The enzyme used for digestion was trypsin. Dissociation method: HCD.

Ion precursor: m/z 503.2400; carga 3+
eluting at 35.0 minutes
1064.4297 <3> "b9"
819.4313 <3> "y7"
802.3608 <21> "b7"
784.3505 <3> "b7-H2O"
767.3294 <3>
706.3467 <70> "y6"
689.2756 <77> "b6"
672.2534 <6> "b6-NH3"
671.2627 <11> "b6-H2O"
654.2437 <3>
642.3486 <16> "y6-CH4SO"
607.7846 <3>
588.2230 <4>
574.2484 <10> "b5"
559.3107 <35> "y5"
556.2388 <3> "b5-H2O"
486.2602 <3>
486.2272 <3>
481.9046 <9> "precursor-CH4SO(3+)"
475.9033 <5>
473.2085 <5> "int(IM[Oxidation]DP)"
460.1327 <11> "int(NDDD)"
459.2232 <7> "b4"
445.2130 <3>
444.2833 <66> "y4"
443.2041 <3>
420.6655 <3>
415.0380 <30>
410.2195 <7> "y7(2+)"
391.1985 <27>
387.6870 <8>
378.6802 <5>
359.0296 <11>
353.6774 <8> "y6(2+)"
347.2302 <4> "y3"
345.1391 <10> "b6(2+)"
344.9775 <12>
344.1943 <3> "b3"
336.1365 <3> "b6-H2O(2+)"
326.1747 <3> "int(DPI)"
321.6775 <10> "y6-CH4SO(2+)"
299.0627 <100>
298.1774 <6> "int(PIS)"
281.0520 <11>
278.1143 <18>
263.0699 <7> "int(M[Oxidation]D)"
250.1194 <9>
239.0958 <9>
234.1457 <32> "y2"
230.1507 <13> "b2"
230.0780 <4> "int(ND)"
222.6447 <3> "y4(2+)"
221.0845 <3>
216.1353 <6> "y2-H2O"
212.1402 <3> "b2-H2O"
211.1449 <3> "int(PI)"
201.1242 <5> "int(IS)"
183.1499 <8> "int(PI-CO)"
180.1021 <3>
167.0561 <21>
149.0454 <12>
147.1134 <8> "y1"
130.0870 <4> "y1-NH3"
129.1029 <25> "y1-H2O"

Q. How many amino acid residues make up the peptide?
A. Length: 13 residues.

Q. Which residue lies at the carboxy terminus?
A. It is lysine (K).

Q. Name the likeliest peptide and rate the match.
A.
1. TKNDDDIM[Oxidation]DPISK [near certain, 99%]

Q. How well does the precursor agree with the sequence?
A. Since the calculated m/z is 503.2363, the error works out to +7.3 ppm.

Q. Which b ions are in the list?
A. b2, b3, b4, b5, b6, b7 and b9.